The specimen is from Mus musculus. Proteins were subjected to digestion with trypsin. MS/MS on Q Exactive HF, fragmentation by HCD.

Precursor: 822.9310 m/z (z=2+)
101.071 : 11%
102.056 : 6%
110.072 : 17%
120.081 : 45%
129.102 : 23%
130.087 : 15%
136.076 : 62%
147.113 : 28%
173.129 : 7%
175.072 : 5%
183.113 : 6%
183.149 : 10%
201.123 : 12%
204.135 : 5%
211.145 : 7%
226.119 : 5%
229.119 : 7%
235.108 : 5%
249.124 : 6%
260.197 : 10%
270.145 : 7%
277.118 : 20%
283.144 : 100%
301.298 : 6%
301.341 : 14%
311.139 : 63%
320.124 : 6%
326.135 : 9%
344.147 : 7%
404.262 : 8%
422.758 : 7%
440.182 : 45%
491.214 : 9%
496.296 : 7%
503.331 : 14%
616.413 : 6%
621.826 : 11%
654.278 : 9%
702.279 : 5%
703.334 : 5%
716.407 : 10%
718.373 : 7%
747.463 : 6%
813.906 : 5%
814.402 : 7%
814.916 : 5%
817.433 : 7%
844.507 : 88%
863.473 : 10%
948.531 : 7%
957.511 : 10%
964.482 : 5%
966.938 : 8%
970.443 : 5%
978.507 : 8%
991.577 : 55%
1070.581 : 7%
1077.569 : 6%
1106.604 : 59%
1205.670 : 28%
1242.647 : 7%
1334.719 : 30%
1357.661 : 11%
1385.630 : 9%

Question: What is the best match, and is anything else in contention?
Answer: YFEVDFPMIVTRK, probability 0.90

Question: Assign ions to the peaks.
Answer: 102.06: imm. E, 120.08: imm. F, 129.10: y1-H2O, 130.09: y1-NH3, 136.08: imm. Y, 147.11: y1, 173.13: int VT-CO, 183.11: int VT-H2O, 201.12: int VT, 229.12: int EV, 249.12: int FE-CO, 277.12: int FE, 283.14: a2, 311.14: b2, 326.14: int EVD-H2O, 344.15: int EVD, 404.26: y3, 422.76: y7++, 440.18: b3, 491.21: int FEVD, 496.30: y8++, 503.33: y4, 616.41: y5, 654.28: b5, 844.51: y7, 991.58: y8, 1106.60: y9, 1205.67: y10, 1334.72: y11

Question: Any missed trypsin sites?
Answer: 1 found, after R12.